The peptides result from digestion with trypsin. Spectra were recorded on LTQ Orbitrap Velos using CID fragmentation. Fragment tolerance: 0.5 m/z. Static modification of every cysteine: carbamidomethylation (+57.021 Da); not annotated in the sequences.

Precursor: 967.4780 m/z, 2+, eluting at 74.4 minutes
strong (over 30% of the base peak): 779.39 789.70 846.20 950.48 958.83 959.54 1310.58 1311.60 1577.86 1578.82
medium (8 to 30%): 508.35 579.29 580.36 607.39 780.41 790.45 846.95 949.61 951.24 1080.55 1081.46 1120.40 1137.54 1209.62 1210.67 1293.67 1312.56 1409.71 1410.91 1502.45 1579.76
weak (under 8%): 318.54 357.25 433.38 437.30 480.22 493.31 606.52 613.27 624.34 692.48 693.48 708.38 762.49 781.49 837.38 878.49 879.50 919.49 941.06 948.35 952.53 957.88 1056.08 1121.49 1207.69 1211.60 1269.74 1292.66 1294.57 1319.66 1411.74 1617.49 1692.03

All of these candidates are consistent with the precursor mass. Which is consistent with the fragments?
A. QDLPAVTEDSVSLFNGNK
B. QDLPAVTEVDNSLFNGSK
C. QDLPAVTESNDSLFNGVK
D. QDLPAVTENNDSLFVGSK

Chosen: A (QDLPAVTEDSVSLFNGNK). The matched b and y ions number 16 for A, 10 for B, 11 for C and 9 for D.

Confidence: high
Labelled peaks:
579.29	y5
692.48	y6
779.39	y7
878.49	y8
1080.55	y10
1209.62	y11
1310.58	y12
1409.71	y13
1577.86	y15
789.70	y15²⁺
846.20	y16²⁺
357.25	b3
624.34	b6
762.49	y7-NH3
1292.66	y12-H2O
1293.67	y12-NH3
437.30	b4-NH3
508.35	b5-NH3
607.39	b6-NH3
708.38	b7-NH3
837.38	b8-NH3
952.53	b9-NH3
1137.54	b11-H2O
958.83	precursor-H2O²⁺
693.48	y6 13C
1210.67	y11 13C
1294.57	y12-NH3 13C
1578.82	y15 13C